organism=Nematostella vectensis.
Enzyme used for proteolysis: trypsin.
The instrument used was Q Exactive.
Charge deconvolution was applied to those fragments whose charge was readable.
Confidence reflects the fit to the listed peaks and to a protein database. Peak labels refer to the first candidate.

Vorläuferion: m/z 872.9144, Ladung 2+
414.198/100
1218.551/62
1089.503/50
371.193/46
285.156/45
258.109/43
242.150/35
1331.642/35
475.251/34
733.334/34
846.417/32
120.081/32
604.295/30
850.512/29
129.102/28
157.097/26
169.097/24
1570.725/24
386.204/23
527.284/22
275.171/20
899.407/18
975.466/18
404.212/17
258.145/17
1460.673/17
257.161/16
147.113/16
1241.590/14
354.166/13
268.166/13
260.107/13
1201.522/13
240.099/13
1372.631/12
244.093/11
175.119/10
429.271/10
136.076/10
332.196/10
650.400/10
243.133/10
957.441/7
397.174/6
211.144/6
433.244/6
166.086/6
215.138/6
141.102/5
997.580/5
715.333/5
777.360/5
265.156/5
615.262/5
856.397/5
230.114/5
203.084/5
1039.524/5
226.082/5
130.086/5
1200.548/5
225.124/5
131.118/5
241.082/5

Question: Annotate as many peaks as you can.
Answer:
129.102	a1
130.086	y1-NH3
147.113	y1
157.097	b1
215.138	int(EL-CO)
225.124	int(EL-H2O)
226.082	int(EN-H2O)
230.114	int(QE-CO)
240.099	int(QE-H2O)
243.133	int(EL)
244.093	int(EN)
257.161	a2
258.109	int(QE)
258.145	y2-NH3
275.171	y2
285.156	b2
371.193	int(QEL)
386.204	a3
397.174	b3-NH3
404.212	y3
414.198	b3
475.251	y4
527.284	b4
604.295	y5
715.333	y6-H2O
733.334	y6
846.417	y7
899.407	b7
957.441	y8-H2O
975.466	y8
1089.503	y9
1200.548	y10-H2O
1201.522	y10-NH3
1218.551	y10
1331.642	y11
1460.673	y12
1570.725	y13-H2O

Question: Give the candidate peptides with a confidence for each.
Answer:
1. [+43.0058]-LQELENELEEAEQK (high, 90%)

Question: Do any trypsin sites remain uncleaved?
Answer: No.

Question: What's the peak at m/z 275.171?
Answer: m/z 275.171: y2, the last 2 residues (QK), charge 1+.

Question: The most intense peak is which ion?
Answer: Ion b3 is the peak at m/z 414.198: the first 3 residues (LQE), charge 1+.

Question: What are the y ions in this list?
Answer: y1, y2, y3, y4, y5, y6, y7, y8, y9, y10, y11 and y12.